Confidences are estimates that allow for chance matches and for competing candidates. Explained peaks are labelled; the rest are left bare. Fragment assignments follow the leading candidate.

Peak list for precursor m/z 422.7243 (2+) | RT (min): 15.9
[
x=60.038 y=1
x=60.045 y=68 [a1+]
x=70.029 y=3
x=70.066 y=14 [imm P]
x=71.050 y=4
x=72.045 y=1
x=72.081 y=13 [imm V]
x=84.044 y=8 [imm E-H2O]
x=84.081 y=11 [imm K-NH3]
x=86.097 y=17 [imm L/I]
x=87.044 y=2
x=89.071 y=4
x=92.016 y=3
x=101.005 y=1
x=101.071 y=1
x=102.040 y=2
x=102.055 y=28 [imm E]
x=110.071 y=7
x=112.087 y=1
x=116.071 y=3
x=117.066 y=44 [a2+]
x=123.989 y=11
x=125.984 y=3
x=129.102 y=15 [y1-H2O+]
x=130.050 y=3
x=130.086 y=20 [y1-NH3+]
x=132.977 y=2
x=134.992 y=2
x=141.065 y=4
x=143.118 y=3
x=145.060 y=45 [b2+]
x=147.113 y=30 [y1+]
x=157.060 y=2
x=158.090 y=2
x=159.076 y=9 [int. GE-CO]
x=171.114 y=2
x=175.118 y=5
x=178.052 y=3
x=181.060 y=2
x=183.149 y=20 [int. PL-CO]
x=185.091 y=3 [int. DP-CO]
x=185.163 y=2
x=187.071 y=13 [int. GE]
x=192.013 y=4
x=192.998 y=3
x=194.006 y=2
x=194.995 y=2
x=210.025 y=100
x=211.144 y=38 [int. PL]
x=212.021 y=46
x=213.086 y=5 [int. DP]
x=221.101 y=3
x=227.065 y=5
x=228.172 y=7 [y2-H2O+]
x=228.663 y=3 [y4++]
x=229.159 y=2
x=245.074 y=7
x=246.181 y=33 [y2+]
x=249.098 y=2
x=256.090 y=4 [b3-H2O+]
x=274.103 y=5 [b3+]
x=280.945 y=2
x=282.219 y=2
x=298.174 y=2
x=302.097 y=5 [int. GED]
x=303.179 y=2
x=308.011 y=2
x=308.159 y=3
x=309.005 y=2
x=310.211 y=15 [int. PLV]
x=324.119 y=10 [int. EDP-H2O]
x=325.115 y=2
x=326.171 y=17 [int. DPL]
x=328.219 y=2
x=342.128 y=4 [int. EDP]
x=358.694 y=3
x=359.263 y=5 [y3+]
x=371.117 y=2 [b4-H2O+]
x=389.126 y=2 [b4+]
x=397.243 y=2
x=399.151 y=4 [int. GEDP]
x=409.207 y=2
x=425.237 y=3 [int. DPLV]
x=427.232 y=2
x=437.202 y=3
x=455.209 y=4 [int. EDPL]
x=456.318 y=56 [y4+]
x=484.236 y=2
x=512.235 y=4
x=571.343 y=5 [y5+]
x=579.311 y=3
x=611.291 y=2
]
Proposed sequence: SGEDPLVK
Confidence: confident
Modified residues: none
Calculated monoisotopic mass: 843.4338 Da
Error: +0.3 ppm
Explained intensity: 67%
Bonds covered: 6 of 7
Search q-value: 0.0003

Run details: Taxon: Mus musculus. Conditions of this sample: strain: C57BL/6J; material: retina; extract: global proteome (no glycan enrichment). Peptides were produced with trypsin as the protease. Fragmentation was carried out by HCD, with LTQ Orbitrap Velos as the instrument.